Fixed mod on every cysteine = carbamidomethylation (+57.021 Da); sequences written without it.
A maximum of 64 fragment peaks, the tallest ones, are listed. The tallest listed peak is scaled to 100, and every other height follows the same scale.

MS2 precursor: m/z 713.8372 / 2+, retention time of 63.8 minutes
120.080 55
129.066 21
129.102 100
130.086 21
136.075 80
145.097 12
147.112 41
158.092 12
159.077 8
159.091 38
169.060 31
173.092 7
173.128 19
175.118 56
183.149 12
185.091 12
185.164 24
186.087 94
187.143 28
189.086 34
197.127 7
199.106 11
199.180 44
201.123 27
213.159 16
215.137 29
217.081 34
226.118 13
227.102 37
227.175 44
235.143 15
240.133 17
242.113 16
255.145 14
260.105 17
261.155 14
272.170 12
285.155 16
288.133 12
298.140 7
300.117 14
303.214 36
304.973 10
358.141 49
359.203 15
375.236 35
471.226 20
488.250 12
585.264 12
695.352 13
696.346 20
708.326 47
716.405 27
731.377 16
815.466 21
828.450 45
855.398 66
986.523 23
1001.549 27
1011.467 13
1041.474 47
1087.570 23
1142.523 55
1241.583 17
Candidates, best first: {"GQVTWFGYESPR": 0.99}
Modified residues: none | Formula: C66H91N17O19 | Theoretical neutral mass: 1425.6677 Da | Bond coverage: 9 of 11 | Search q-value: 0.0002 | Order not shown by the fragments: G1-Q2, G7-Y8
Peak labels: 186.087: b2, 136.075: Y immonium, 855.398: y7, 175.118: y1, 120.080: F immonium, 1142.523: y9, 1041.474: y8, 708.326: y6, 159.091: W immonium, 169.060: b2-NH3, 1241.583: y10, 285.155: b3, 359.203: y3, 255.145: y2-NH3, 488.250: y4, 272.170: y2, 158.092: a2

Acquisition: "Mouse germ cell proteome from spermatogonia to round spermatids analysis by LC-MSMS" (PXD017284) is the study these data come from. The origin of the sample is Mus musculus. Conditions of this sample: material: male germ cells; fraction: fraction 4. Enzyme: trypsin. Data were collected with HCD fragmentation on Q Exactive HF.